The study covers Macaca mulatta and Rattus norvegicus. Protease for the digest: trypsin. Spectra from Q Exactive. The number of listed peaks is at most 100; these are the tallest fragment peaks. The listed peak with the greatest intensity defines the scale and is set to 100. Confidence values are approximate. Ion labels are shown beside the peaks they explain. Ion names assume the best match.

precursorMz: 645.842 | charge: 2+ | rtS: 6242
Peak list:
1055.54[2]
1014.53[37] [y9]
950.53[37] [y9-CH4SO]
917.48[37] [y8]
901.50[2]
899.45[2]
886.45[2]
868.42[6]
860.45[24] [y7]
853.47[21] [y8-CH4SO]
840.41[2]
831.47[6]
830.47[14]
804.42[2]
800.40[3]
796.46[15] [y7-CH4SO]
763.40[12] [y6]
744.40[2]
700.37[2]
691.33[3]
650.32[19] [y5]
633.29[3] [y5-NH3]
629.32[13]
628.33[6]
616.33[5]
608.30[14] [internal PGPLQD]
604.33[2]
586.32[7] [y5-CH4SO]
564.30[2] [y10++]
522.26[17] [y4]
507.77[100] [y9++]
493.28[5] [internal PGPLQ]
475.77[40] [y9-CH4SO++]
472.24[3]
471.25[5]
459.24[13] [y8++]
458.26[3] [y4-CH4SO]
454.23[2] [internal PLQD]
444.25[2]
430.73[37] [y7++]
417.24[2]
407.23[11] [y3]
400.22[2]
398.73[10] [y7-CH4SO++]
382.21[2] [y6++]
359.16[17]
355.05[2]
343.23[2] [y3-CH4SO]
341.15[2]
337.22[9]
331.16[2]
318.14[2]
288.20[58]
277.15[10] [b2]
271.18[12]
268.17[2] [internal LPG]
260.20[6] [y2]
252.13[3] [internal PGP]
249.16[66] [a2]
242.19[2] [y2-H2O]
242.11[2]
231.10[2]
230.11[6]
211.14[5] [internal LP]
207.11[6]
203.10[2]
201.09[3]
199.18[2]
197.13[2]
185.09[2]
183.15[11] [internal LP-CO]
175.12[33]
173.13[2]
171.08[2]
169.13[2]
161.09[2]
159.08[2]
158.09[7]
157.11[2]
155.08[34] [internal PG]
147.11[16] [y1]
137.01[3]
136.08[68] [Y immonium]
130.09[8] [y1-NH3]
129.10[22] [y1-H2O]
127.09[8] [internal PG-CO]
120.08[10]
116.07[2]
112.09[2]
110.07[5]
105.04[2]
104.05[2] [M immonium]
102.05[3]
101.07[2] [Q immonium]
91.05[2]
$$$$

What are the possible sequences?
  YLPGPLQDM[+15.9949]LK	very strong

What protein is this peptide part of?
Complexin-1 (CPLX1, H9FP10, Macaca mulatta), residues 123 to 133.